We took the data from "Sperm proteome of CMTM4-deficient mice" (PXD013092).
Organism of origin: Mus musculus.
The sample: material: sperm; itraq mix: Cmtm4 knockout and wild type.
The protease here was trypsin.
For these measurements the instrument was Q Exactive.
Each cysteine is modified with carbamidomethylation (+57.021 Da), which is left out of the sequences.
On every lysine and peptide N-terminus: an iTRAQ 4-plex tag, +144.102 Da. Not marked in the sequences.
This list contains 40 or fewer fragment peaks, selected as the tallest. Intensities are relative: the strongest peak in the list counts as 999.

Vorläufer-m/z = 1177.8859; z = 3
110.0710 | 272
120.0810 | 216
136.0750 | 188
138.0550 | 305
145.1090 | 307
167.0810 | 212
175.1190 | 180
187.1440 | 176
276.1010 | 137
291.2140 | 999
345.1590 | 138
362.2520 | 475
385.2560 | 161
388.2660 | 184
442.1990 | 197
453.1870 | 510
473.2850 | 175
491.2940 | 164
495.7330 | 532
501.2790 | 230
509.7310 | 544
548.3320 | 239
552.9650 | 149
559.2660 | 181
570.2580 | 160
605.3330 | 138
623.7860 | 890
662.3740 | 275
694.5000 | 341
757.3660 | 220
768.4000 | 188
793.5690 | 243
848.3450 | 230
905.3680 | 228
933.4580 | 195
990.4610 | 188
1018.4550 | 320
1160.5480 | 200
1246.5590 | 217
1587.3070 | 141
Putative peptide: CHQYDGLVELATICALCNDSALDYNEAK
Estimated confidence: fairly confident
Modifications: only the fixed ones | Elemental formula: C144[13C]6H235N39[15N]2O51S3 | Calculated mass: 3530.6360 Da | Mass error: -0.0 ppm | Cleavages seen: 12 of 27 | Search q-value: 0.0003 | Source protein: Sarcoplasmic/endoplasmic reticulum calcium ATPase 2 (Atp2a2, O55143) | Residues: 404-431 | Protein's organism: Mus musculus | Neutral mass: 3530.636 Da
Fragment ions: y1 (291.2140); y2 (362.2520); y3 (491.2940); y4 (605.3330); y5 (768.4000); b2 (442.1990); b3 (570.2580); b5 (848.3450); b6 (905.3680); b6++ (453.1870); b7 (1018.4550); b7++ (509.7310); b8++ (559.2660); b9 (1246.5590); b9++ (623.7860); y3-H2O (473.2850); b12-H2O++ (757.3660); a7 (990.4610); internal-ICA (345.1590); H immonium (110.0710); Y immonium (136.0750); tag ion (145.1090)